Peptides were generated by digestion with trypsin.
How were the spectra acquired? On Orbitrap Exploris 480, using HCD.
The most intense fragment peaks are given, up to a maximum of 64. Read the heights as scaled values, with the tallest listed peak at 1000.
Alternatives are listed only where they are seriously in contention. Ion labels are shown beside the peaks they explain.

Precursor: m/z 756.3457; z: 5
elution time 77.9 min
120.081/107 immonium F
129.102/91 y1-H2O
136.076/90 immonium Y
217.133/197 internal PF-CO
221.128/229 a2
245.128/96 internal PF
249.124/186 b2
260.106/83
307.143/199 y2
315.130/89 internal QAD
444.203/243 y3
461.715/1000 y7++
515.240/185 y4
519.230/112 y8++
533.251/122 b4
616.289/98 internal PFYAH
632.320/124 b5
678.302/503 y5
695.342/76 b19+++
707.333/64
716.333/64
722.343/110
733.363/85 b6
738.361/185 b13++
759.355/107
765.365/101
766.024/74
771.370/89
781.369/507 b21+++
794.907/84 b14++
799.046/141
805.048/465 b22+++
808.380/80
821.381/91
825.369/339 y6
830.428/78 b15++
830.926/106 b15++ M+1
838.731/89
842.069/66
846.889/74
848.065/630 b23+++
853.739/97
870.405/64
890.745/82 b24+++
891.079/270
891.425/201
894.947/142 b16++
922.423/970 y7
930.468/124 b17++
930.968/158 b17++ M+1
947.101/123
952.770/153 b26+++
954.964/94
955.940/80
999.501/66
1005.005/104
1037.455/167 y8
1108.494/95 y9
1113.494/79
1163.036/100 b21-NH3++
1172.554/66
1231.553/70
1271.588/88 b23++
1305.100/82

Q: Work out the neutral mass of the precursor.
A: 3776.692 Da, found by subtracting 1.00728 from the m/z and multiplying the difference by 5.

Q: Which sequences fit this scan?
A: TFFHVTC[+57.0215]GQRAGLLAEAHSEEAEQADPFYAHC[+57.0215]K (near certain, 99%)